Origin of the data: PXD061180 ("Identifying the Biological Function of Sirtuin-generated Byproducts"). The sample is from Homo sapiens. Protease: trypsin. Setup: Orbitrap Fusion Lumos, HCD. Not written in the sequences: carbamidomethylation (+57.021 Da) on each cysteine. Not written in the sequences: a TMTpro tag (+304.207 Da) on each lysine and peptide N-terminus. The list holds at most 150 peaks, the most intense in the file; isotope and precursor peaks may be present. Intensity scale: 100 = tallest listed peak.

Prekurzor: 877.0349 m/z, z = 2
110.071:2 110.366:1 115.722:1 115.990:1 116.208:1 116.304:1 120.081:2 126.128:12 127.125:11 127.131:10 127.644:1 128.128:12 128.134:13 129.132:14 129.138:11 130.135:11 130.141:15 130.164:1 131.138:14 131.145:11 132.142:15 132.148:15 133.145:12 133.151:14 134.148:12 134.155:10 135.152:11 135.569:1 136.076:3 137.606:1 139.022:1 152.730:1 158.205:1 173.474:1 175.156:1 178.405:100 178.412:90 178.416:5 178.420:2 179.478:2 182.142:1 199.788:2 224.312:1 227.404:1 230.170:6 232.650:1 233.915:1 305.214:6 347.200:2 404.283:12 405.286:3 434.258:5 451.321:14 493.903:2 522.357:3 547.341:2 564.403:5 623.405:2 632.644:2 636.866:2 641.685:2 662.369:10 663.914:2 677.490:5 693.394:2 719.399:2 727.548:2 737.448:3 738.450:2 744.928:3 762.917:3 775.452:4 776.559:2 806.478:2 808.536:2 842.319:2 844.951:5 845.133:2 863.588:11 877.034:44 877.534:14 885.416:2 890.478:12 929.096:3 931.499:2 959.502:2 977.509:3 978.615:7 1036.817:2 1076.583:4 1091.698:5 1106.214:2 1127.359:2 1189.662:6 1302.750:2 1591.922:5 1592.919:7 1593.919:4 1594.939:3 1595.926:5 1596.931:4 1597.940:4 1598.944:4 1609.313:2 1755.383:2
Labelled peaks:
451.321: y1
564.403: y2
677.490: y3
776.559: y4
863.588: y5
978.615: y6
1091.698: y7
434.258: b1
547.341: b2
662.369: b3
775.452: b4
890.478: b5
977.509: b6
1076.583: b7
1189.662: b8
1302.750: b9
959.502: b6-H2O
877.034: parent++
305.214: tag ion
126.128: reporter ion
127.125: reporter ion
127.131: reporter ion
128.128: reporter ion
128.134: reporter ion
129.132: reporter ion
129.138: reporter ion
130.135: reporter ion
130.141: reporter ion
131.138: reporter ion
131.145: reporter ion
132.142: reporter ion
132.148: reporter ion
133.145: reporter ion
133.151: reporter ion
134.148: reporter ion
134.155: reporter ion
135.152: reporter ion
877.534: parent++ iso1
Proposed sequence: ELDLN[+0.9840]SVLLK
Posterior probability: 0.99
Other possibilities: -
PTMs: deamidation on N5
Formula: C67[13C]14H139N13[15N]4O24
Calculated mass: 1752.0530 Da
Error: +1.3 ppm
Matched intensity: 52%
Protein: Ribonuclease T2 (RNASET2, O00584)
Location: 144-153
Neutral mass: 1752.055 Da